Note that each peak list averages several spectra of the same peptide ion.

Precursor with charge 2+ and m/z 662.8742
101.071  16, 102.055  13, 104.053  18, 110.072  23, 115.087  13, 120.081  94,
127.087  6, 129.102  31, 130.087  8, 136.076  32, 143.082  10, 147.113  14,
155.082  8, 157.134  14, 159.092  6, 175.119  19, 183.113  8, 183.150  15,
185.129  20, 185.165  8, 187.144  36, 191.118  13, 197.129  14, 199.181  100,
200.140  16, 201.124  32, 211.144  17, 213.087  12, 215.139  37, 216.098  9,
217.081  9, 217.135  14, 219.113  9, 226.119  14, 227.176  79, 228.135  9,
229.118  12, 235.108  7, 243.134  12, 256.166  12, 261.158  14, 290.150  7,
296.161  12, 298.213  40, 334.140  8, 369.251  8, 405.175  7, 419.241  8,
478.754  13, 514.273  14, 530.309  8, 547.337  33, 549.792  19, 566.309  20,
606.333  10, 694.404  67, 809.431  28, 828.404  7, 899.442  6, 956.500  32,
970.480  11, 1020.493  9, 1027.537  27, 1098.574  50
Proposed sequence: LLAAFDFPFRK [confident, 99%]
Explained intensity: 61%
Bonds covered: 8 of 10
Protein: Large ribosomal subunit protein uL5 (rplE, P62399)
Residues: 169-179
Protein's organism: Escherichia coli
Explained peaks:
| m/z | ion |
|---|---|
| 115.087 | int AA-CO |
| 120.081 | Imm-F |
| 129.102 | y1-H2O |
| 130.087 | y1-NH3 |
| 143.082 | int AA |
| 147.113 | y1 |
| 157.134 | int LA-CO |
| 185.129 | int LA |
| 191.118 | int AF-CO |
| 199.181 | a2 |
| 219.113 | int AF |
| 227.176 | b2 |
| 256.166 | int LAA |
| 290.150 | int AAF |
| 298.213 | b3 |
| 334.140 | int AFD |
| 369.251 | b4 |
| 405.175 | int AAFD |
| 478.754 | y7++ |
| 514.273 | y8++ |
| 530.309 | y4-NH3 |
| 547.337 | y4 |
| 549.792 | y9++ |
| 606.333 | y10++ |
| 694.404 | y5 |
| 809.431 | y6 |
| 956.500 | y7 |
| 1027.537 | y8 |
| 1098.574 | y9 |

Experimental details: Organism: Escherichia coli. The data were collected using HCD fragmentation.